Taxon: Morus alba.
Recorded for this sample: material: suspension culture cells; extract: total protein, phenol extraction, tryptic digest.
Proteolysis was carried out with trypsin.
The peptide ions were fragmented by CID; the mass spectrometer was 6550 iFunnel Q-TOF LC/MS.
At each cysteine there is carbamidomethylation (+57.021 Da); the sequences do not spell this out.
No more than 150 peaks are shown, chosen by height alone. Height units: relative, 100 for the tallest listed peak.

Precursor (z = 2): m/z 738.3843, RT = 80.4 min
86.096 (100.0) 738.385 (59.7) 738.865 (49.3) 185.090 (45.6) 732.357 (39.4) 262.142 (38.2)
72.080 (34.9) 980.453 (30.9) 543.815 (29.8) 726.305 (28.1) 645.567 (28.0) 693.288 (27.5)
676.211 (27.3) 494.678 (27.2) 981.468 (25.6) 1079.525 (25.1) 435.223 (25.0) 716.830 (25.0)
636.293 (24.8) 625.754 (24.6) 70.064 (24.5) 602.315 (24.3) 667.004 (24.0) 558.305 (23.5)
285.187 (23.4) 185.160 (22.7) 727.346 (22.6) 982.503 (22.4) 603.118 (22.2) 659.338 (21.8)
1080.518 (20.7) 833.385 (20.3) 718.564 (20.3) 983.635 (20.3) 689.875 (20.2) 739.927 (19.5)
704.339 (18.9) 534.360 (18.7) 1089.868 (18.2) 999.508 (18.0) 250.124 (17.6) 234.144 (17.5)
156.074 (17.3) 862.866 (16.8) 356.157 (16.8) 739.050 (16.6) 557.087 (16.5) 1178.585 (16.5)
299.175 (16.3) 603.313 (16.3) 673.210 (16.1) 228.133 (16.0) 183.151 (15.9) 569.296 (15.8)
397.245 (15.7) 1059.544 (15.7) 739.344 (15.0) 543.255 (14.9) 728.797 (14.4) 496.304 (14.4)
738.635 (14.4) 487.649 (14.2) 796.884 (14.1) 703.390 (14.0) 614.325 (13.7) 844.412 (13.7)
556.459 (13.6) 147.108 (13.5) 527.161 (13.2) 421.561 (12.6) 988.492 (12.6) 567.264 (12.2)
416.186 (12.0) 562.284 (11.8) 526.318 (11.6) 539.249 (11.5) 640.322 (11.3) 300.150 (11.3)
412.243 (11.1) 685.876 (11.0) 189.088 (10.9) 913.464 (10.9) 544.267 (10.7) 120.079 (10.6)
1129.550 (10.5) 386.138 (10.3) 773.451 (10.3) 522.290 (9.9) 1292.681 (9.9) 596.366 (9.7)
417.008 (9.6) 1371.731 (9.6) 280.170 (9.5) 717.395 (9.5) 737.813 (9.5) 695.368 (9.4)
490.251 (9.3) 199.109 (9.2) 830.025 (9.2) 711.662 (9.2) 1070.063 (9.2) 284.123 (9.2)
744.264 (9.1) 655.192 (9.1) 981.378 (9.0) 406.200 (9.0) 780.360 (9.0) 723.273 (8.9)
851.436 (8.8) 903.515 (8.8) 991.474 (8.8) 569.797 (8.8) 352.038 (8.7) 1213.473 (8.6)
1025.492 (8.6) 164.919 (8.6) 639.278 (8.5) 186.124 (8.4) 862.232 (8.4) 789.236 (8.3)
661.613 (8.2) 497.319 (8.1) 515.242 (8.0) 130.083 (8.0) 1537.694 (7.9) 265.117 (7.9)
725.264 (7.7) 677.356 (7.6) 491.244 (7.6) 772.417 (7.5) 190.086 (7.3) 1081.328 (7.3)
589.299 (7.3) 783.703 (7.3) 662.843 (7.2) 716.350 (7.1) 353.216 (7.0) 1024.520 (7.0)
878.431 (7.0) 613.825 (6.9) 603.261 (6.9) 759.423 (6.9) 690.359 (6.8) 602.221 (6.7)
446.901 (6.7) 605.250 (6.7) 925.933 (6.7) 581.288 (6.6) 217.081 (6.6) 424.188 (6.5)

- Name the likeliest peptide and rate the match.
  * SPIVVFEDVDLDK, 99%

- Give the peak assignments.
  70.064 is P immonium; 72.080 is V immonium; 86.096 is L/I immonium; 120.079 is F immonium; 185.090 is b2; 262.142 is y2; 280.170 is b3-H2O; 397.245 is b4; 490.251 is y4; 496.304 is b5; 581.288 is y10-NH3^2+; 685.876 is y12-H2O^2+; 704.339 is y6; 738.385 is p^2+; 772.417 is b7; 833.385 is y7; 980.453 is y8; 1079.525 is y9; 1178.585 is y10; 1371.731 is y12-NH3